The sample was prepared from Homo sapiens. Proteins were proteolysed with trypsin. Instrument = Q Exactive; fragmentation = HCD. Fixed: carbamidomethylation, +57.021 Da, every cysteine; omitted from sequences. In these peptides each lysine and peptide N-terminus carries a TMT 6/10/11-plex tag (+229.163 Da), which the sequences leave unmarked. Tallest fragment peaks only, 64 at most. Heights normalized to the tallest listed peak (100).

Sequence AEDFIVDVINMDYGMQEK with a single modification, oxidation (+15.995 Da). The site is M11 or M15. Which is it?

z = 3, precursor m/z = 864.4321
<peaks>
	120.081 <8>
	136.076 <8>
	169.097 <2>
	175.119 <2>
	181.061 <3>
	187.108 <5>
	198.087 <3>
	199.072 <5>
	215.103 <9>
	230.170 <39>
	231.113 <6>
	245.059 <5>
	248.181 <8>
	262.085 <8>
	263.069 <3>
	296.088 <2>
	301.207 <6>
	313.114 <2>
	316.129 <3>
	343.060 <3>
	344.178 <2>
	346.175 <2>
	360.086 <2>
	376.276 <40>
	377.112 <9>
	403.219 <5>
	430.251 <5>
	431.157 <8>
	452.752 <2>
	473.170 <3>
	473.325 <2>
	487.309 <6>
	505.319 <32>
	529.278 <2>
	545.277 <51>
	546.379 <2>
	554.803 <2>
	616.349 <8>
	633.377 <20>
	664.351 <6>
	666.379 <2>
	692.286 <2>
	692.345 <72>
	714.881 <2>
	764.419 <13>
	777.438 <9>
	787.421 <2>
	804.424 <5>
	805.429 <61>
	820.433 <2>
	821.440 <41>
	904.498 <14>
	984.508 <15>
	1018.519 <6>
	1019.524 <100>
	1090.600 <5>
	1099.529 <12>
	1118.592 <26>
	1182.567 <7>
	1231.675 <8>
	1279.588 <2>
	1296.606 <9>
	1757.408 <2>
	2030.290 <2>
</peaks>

The location is M11: AEDFIVDVINM[+15.9949]DYGMQEK. M11 accounts for y4 at 764.419, y5 at 821.440 and y6 at 984.508, which M15 cannot do.

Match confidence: 0.99
Labelled peaks:
ion	m/z
b7	1019.524
b4	692.345
b5	805.429
b3	545.277
y5	821.440
y1	376.276
tag ion	230.170
y2	505.319
b8	1118.592
y3	633.377
y6	984.508
b6	904.498
y4	764.419
y7	1099.529
int. VD	215.103
y9-CH4SO	1296.606
a5	777.438
int. NM[+15.9949]D	377.112
y3-NH3	616.349
Imm-F	120.081
Imm-Y	136.076
int. NM[+15.9949]	262.085
b9	1231.675
y8-CH4SO	1182.567
b1	301.207
y2-H2O	487.309
a4	664.351
a8	1090.600
int. VD-CO	187.108
b2	430.251
int. M[+15.9949]D	263.069
b5-H2O	787.421